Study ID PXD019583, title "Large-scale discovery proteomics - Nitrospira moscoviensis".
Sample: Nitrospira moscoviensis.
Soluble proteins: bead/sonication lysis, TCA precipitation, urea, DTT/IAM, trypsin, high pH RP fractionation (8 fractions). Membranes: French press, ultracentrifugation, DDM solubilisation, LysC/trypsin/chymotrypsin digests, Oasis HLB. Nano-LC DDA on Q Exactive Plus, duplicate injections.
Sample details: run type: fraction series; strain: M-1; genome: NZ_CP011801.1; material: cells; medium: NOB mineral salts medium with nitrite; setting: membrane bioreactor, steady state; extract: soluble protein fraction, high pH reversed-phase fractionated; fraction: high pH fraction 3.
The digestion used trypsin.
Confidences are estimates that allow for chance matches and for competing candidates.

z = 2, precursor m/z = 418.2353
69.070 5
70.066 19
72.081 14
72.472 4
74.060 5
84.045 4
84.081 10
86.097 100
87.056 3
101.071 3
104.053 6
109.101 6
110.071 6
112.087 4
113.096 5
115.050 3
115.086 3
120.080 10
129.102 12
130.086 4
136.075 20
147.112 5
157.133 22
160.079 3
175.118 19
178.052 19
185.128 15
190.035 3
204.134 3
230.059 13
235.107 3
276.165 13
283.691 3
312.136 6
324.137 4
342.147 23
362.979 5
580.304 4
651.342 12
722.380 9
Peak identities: 86.097 is imm(L/I); 157.133 is a2; 136.075 is imm(Y); 175.118 is y1; 185.128 is b2; 651.342 is y5; 722.380 is y6; 84.045 is imm(E-18); 580.304 is y4; 112.087 is imm(R-17); 235.107 is int(AY)
First choice: IAAYLER - firm
Modified residues: none; Monoisotopic mass: 834.4600 Da; Precursor mass error: -4.7 ppm; Matched intensity: 49%; Bond coverage: 4 of 6; Source protein: Cytochrome c domain-containing protein (NITMOv2_3783, A0A0K2GH44); Position in protein: 162-168; Species: Nitrospira moscoviensis; Measured neutral mass: 834.456 Da; Order not fixed by the main ion series: Y4-E6